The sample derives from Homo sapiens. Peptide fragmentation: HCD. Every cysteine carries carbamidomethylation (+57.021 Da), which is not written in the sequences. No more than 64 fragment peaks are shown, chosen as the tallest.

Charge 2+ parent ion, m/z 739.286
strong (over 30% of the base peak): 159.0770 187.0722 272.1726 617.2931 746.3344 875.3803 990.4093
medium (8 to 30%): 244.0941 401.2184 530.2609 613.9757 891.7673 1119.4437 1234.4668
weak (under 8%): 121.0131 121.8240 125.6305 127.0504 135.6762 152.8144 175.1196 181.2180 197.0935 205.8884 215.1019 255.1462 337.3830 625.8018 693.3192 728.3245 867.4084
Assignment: DAGDEDEESEEPR
Match confidence: high
Other contenders: none
Protein match: Opioid growth factor receptor (OGFR, Q9NZT2) | Position in protein: 37-49 | Observed mass: 1476.557 Da | Stretches of unproven order: D1-A2
Peak labels:
159.0770: a2
175.1196: y1
187.0722: b2
244.0941: b3
255.1462: y2-17
272.1726: y2
401.2184: y3
530.2609: y4
617.2931: y5
728.3245: y6-18
746.3344: y6
875.3803: y7
990.4093: y8
1119.4437: y9
1234.4668: y10